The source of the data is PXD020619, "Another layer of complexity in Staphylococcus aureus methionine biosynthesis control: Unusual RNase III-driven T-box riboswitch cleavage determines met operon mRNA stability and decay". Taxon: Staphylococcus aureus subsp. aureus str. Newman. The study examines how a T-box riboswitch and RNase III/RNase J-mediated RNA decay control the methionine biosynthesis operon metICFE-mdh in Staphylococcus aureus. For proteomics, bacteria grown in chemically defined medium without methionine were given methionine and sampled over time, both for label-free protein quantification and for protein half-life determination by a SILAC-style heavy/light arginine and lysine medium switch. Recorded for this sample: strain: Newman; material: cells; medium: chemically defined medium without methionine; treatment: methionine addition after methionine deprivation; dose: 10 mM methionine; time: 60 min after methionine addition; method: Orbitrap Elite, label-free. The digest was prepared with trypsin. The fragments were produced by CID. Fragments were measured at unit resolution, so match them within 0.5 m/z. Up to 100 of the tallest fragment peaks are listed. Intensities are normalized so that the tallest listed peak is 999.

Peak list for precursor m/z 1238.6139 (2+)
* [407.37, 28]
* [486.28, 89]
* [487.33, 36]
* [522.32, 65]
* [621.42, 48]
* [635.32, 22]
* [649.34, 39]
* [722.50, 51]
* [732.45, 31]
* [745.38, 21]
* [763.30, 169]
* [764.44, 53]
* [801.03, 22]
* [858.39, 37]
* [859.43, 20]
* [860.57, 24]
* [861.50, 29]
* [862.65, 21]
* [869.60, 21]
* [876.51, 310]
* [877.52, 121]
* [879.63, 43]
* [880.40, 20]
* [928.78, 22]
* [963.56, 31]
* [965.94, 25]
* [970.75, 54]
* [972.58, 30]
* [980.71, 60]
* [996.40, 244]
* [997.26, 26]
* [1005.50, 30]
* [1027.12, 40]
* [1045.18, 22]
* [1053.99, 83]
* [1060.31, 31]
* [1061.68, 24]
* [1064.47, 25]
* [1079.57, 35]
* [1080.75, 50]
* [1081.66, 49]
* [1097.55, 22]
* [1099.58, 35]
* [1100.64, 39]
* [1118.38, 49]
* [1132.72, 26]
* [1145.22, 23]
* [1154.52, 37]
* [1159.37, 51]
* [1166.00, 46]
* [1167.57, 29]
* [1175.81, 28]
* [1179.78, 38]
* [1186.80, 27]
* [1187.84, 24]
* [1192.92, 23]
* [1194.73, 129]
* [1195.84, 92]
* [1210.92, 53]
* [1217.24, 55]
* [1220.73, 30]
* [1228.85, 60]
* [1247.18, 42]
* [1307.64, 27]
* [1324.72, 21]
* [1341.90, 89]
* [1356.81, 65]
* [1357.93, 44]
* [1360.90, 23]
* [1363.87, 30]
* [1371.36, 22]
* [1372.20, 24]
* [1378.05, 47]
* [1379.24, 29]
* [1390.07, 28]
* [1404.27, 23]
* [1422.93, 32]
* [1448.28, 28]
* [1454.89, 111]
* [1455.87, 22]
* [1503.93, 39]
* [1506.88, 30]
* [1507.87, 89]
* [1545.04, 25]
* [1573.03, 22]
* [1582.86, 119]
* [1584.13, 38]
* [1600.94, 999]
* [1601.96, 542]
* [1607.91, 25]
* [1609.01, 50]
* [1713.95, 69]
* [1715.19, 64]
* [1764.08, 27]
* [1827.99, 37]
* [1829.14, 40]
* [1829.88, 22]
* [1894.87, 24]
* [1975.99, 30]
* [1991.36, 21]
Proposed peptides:
* [+57.0215]-IAEDYNIPFKEETFTVDFLK | likely, 70%
* other | unlikely, 30%
Peak assignments: 407.37 is y3, 486.28 is b4, 487.33 is b4 iso1, 522.32 is y4, 649.34 is b5, 722.50 is y6, 745.38 is b6-H2O, 763.30 is b6, 764.44 is b6 iso1, 801.03 is y13^2, 858.39 is b7-H2O, 869.60 is y7, 876.51 is b7, 877.52 is b7 iso1, 970.75 is y8, 996.40 is y16^2, 1053.99 is y17^2, 1099.58 is y9, 1220.73 is a10, 1356.81 is y11, 1357.93 is y11 iso1, 1503.93 is y12, 1506.88 is b12, 1582.86 is y13-H2O, 1600.94 is y13, 1601.96 is y13 iso1, 1607.91 is b13, 1713.95 is y14